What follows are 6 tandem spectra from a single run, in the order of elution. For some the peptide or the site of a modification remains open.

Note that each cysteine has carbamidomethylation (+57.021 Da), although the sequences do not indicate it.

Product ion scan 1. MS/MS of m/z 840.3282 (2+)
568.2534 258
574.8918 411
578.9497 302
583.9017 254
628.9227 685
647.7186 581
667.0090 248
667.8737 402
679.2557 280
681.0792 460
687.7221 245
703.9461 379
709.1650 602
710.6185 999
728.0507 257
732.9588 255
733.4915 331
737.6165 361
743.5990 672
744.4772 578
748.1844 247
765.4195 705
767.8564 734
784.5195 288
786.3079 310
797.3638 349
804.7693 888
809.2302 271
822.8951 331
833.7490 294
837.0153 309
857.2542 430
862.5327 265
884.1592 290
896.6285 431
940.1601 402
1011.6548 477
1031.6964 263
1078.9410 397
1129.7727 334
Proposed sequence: no confident match
Precursor neutral mass: 1678.642 Da

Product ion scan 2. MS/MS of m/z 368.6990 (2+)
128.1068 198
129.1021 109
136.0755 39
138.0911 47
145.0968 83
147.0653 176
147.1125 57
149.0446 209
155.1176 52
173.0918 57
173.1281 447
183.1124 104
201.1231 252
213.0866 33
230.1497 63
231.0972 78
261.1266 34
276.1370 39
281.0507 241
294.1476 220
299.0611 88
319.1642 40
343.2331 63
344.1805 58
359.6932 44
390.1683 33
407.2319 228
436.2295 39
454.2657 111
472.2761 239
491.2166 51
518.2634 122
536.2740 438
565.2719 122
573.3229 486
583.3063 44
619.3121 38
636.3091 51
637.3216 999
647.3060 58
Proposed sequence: not identified
Precursor neutral mass: 735.383 Da

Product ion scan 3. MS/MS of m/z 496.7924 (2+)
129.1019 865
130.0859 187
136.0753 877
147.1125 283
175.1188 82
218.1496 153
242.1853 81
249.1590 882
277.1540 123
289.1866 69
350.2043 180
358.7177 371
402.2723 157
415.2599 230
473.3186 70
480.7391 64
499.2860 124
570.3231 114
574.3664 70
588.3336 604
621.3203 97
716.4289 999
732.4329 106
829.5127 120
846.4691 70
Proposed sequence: YLKGELAAK
Conf.: 0.95
Next best: n/a
Theoretical neutral mass: 991.5702 Da; Precursor neutral mass: 991.570 Da
Fragment assignments: 716.4289 y7+, 249.1590 a2+, 136.0753 imm(Y), 129.1019 y1-H2O+, 588.3336 y6+, 358.7177 y7++, 147.1125 y1+, 415.2599 y8++, 130.0859 y1-NH3+, 350.2043 y7-NH3++, 402.2723 y4+, 218.1496 y2+, 277.1540 b2+, 829.5127 y8+, 570.3231 y6-H2O+, 242.1853 int. LK, 846.4691 b8+, 289.1866 y3+

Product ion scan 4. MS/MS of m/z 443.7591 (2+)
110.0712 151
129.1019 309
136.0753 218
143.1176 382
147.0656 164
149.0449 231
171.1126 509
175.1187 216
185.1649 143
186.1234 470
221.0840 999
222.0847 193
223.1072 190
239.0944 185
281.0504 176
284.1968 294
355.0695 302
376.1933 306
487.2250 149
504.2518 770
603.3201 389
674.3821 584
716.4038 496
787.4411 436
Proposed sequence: VALVQGGSR
Conf.: 0.98
Next best: n/a
Theoretical neutral mass: 885.5032 Da; Precursor neutral mass: 885.504 Da
Fragment assignments: 504.2518 y5+, 171.1126 b2+, 716.4038 y7+, 787.4411 y8+, 603.3201 y6+, 143.1176 a2+, 376.1933 y4+, 284.1968 b3+, 175.1187 y1+, 487.2250 y5-NH3+

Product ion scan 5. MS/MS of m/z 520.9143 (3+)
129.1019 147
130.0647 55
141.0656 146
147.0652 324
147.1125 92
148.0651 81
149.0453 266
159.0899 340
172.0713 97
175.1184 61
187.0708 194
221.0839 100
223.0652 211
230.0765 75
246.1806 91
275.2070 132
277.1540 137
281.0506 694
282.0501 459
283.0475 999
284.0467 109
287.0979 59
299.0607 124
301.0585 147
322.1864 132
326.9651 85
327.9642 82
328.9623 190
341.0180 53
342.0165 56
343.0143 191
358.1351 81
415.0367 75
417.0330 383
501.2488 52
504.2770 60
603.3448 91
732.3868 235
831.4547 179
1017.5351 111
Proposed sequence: ADNGDAWVEVNDKK
Conf.: 0.99
Next best: n/a
Theoretical neutral mass: 1559.7216 Da; Precursor neutral mass: 1559.721 Da
Fragment assignments: 159.0899 imm(W), 732.3868 y6+, 187.0708 b2+, 831.4547 y7+, 129.1019 y1-H2O+, 275.2070 y2+, 1017.5351 y8+, 147.1125 y1+, 603.3448 y5+, 358.1351 b4+, 504.2770 y4+, 287.0979 int. DNG

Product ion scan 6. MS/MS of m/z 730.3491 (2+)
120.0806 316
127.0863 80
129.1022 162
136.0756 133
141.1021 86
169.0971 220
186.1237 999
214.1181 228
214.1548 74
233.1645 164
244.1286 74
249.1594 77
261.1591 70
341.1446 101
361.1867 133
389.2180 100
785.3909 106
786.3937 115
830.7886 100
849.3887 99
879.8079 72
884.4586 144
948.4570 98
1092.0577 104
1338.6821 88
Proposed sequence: KGENEINQWADR
Conf.: 0.90
Next best: n/a
Theoretical neutral mass: 1458.6852 Da; Precursor neutral mass: 1458.684 Da
Fragment assignments: 186.1237 b2+, 169.0971 b2-NH3+, 361.1867 y3+, 785.3909 b7+

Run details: Recorded for this sample: material: biological traces on historical clothing; extract: SDS-PAGE single band, trypsin digest. Peptides were produced with trypsin as the protease. Instrument used: Orbitrap Astral.